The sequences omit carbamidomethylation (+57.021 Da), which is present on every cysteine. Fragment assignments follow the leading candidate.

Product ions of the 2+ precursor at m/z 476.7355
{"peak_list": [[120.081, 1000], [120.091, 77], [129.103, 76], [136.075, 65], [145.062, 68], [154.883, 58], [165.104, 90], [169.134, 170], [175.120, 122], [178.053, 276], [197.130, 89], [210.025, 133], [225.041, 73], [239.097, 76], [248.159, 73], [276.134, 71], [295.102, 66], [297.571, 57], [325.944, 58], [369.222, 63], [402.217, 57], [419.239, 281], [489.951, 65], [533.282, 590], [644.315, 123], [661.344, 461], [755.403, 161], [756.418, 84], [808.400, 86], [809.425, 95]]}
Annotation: 175.120: y(1) +R, 419.239: y(3) +PF, 533.282: y(4) +N, 661.344: y(5) +Q, 808.400: y(6) +F, 145.062: b(2) +SG, 402.217: y(3)-NH3, 644.315: y(5)-NH3, 276.134: internal-FQ, 120.081: immonium F
Call: SGFQNPFR
Probability correct: 0.99
Elemental formula: C43H61N13O12
Monoisotopic mass: 951.4563 Da
Intensity explained: 60%
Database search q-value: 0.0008
Protein's organism: Homo sapiens
Specificity: one end was not made by the enzyme
Residues the ladder does not order: S1-G2, P6-F7

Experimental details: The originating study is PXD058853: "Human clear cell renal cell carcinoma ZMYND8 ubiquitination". This sample is of Homo sapiens origin. Sample details: strain: HEK293T; material: cell lysate immunoprecipitate; genotype: overexpression of tagged ZMYND8, ubiquitin and SPOP. The protease used was trypsin. The peptides were measured on LTQ Orbitrap Elite. Peaks come from MaxQuant's processed lists, in which most multiply charged fragments are given as 1+.